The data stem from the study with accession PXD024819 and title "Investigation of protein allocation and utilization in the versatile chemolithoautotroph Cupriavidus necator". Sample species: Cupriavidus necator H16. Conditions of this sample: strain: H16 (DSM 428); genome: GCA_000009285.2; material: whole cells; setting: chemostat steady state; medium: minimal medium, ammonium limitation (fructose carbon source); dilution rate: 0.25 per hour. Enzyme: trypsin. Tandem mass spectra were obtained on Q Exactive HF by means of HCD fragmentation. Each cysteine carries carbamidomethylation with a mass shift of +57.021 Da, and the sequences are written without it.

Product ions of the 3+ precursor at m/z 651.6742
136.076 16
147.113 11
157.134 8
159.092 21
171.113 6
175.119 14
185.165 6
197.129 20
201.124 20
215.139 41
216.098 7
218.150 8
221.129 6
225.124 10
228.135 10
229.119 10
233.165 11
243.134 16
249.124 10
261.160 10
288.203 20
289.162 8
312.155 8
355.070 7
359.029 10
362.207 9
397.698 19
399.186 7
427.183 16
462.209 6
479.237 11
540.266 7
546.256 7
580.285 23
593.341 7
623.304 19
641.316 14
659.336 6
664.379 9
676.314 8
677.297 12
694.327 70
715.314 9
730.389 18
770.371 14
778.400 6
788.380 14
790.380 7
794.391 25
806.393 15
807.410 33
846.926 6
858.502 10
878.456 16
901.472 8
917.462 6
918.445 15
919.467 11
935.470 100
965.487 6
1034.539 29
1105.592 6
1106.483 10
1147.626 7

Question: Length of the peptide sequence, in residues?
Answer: Length: 17 residues.

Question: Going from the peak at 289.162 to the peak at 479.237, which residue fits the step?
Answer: The gap is 190.075, which matches tryptophan (W) with oxidation to kynurenine, residue mass 190.074.

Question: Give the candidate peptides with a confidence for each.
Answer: ELSDLTFLVGAINTW(+3.99)NR - probable

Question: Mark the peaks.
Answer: 159.092 immonium W, 175.119 y1, 201.124 LS internal, 215.139 a2, 216.098 NT internal, 221.129 TF-CO internal, 225.124 b2-H2O, 228.135 IN internal, 229.119 DL internal, 233.165 FL-CO internal, 243.134 b2, 249.124 TF internal, 261.160 FL internal, 289.162 y2, 312.155 b3-H2O, 362.207 LTF internal, 427.183 b4-H2O, 462.209 y3-NH3, 479.237 y3, 540.266 b5-H2O, 580.285 y4, 641.316 b6-H2O, 676.314 y5-H2O, 677.297 y5-NH3, 694.327 y5, 778.400 a7, 788.380 b7-H2O, 790.380 y6-NH3, 806.393 b7, 807.410 y6, 878.456 y7, 901.472 b8-H2O, 917.462 y8-H2O, 918.445 y8-NH3, 935.470 y8, 1034.539 y9, 1147.626 y10

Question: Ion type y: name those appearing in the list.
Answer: y1, y2, y3, y4, y5, y6, y7, y8, y9 and y10.

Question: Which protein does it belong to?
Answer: Carboxymuconolactone decarboxylase family protein (H16_B1405, Q0K1D0), residues 119 to 135.

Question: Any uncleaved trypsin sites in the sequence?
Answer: There are none.